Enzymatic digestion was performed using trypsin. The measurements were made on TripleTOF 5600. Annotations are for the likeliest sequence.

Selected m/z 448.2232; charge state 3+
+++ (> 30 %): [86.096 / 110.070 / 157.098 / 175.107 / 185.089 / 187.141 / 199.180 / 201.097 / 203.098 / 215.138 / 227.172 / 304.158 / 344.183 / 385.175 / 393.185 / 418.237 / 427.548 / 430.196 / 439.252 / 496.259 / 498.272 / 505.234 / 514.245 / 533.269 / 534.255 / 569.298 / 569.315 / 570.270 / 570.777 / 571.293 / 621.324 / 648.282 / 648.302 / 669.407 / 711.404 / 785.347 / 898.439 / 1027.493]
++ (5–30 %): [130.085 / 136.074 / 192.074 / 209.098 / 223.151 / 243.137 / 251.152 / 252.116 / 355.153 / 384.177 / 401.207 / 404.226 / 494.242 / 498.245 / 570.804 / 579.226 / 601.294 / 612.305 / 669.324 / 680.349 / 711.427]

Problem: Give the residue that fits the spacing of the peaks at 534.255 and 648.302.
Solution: It works out to 114.047, which fits asparagine (N) (residue mass 114.043).

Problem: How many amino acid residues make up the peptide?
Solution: 11 amino acid residues.

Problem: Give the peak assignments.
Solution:
| m/z | ion |
|---|---|
| 304.158 | y2 |
| 534.255 | y4 |
| 648.302 | y5 |
| 785.347 | y6 |
| 393.185 | y6++ |
| 898.439 | y7 |
| 1027.493 | y8 |
| 514.245 | y8++ |
| 570.777 | y9++ |
| 384.177 | y6-H2O++ |
| 505.234 | y8-H2O++ |
| 612.305 | y10-H2O++ |
| 185.089 | b2-H2O |
| 175.107 | a2 |
| 344.183 | int. TLE |
| 86.096 | imm(L/I) |
| 110.070 | imm(H) |

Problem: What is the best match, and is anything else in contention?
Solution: TTLEIHNTEER
Assignment confidence: high

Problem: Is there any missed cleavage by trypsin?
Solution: Count: 0.

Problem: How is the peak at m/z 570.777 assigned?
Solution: m/z 570.777 is assigned as y9++, that is, the last 9 residues (LEIHNTEER), charge 2+.

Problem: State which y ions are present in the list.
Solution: y2, y4, y5, y6, y7, y8 and y9.

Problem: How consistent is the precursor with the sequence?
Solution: Expected m/z 448.2248; deviation -3.5 ppm.